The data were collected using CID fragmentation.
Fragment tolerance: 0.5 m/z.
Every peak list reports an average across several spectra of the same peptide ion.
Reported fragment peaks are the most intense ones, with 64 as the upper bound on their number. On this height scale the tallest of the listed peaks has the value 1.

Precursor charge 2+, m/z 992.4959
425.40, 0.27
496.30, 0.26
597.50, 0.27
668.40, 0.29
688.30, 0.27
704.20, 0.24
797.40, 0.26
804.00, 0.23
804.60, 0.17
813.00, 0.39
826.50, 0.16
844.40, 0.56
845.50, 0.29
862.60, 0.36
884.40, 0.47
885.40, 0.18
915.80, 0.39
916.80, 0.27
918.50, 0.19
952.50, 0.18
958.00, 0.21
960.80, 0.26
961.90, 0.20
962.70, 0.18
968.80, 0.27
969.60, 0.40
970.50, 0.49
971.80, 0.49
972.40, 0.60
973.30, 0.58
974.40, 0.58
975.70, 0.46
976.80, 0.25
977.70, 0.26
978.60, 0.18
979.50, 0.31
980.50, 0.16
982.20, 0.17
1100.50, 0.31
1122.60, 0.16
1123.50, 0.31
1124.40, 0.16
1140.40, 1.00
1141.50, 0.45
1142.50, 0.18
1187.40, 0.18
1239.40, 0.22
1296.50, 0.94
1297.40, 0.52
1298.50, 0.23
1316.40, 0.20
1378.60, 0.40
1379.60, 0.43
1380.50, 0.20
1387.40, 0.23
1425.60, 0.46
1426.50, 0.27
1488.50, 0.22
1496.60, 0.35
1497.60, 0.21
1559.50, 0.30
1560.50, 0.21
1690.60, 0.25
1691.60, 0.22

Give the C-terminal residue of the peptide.
That is lysine (K).

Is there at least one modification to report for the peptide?
Nope.

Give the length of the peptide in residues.
Peptide length = 18 residues.

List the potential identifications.
FLVQAEGVQQSEATAMFK
Chance of being right: 99%

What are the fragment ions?
496.30 = y4+; 668.40 = y6+; 688.30 = b6+; 797.40 = y7+; 813.00 = y15++; 826.50 = b8-H2O+; 844.40 = b8+; 845.50 = b8+ isotope; 862.60 = y16++; 884.40 = y8+; 885.40 = y8+ isotope; 972.40 = b9+; 1100.50 = b10+; 1140.40 = y10+; 1141.50 = y10+ isotope; 1187.40 = b11+; 1239.40 = y11+; 1296.50 = y12+; 1297.40 = y12+ isotope; 1425.60 = y13+; 1426.50 = y13+ isotope; 1496.60 = y14+; 1497.60 = y14+ isotope; 1690.60 = b16+; 1691.60 = b16+ isotope

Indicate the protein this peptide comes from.
Apolipoprotein B-100 (Apob, Q7TMA5), residues 1023 to 1040.